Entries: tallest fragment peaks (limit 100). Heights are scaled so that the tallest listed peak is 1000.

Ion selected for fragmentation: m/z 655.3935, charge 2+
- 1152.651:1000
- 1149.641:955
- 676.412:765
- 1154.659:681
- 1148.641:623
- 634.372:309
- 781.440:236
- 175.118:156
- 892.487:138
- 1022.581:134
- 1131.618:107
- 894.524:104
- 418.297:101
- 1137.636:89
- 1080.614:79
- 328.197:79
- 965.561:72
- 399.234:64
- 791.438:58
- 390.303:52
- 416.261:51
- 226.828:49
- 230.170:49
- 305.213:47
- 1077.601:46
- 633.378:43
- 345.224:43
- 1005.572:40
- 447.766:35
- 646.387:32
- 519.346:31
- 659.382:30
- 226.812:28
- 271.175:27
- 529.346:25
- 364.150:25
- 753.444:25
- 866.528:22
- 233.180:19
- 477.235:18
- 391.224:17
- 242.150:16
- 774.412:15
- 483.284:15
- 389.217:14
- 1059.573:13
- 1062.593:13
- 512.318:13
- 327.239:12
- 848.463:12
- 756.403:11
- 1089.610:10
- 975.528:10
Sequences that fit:
  (tmtpro)-LTDFLAGIR 0.99
Formula: C54[13C]7H101N13[15N]2O16; Monoisotopic mass: 1308.7726 Da; Precursor error: -0.1 ppm; Cleavages seen: 8 of 8; Taxon: Bdellovibrio bacteriovorus; Observed mass: 1308.772 Da
Fragment annotation: 676.412 [y6], 634.372 [b3], 781.440 [b4], 175.118 [y1], 892.487 [y8], 1022.581 [b7], 894.524 [b5], 418.297 [b1], 328.197 [y3-NH3], 965.561 [b6], 399.234 [y4-NH3], 791.438 [y7], 390.303 [a1], 416.261 [y4], 305.213 [tag ion], 345.224 [y3], 646.387 [parent-H2O++], 519.346 [b2], 659.382 [y6-NH3], 271.175 [y2-NH3], 529.346 [y5], 364.150 [int TDF], 753.444 [a4], 866.528 [a5], 477.235 [int TDFL], 242.150 [int LAG], 774.412 [y7-NH3], 389.217 [int FLAG], 512.318 [y5-NH3]

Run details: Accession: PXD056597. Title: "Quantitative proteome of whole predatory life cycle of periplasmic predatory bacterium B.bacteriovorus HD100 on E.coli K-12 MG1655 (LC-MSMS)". organism=Bdellovibrio bacteriovorus HD100. Recorded for this sample: strain: HD100 and K-12 MG1655; material: cell pellet; genotype: wild type; medium: Ca/HEPES buffer. Peptides were produced with trypsin as the protease. What were the spectra measured on? Orbitrap Fusion Lumos.